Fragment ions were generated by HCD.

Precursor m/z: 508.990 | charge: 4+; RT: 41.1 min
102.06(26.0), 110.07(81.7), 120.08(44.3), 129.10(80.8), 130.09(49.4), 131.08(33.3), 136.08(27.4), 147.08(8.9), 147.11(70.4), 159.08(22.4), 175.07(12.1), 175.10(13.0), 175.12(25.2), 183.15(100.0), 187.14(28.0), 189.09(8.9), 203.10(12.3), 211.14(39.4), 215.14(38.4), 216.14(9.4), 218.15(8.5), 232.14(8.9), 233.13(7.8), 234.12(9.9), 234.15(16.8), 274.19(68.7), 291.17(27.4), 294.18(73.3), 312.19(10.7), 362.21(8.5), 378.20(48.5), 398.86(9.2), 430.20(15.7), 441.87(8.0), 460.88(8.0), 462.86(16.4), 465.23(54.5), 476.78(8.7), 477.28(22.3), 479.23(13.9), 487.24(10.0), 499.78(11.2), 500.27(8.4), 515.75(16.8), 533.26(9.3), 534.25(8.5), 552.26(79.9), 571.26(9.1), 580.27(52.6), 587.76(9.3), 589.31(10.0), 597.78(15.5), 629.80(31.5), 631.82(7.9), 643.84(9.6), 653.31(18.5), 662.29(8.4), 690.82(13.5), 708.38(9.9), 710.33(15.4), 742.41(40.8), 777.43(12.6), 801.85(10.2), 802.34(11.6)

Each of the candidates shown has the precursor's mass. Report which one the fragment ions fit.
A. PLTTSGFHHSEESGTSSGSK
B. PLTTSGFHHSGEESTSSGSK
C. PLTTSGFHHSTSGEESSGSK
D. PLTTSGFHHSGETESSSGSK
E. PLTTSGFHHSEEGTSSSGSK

Answer: E (PLTTSGFHHSEEGTSSSGSK). In terms of matched b and y ions, the counts are 14 for A, 12 for B, 9 for C, 10 for D and 17 for E.

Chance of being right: 0.90
Peak labels:
102.06,immonium E
110.07,immonium H
120.08,immonium F
129.10,y1-H2O
130.09,y1-NH3
131.08,int GT-CO
147.08,int SS-CO
147.11,y1
159.08,int GT
175.07,int SS
183.15,a2
187.14,int LT-CO
189.09,int TS
203.10,int TT
211.14,b2
215.14,int LT
216.14,y2-H2O
234.15,y2
291.17,y3
294.18,b3-H2O
312.19,b3
378.20,y4
398.86,b11+++
441.87,b12+++
460.88,b13+++
465.23,y5
500.27,b5
533.26,b10++
534.25,y6-H2O
552.26,y6
587.76,y12-H2O++
597.78,b11++
653.31,y7
690.82,b13++
710.33,y8
801.85,y16-H2O++
802.34,y16-NH3++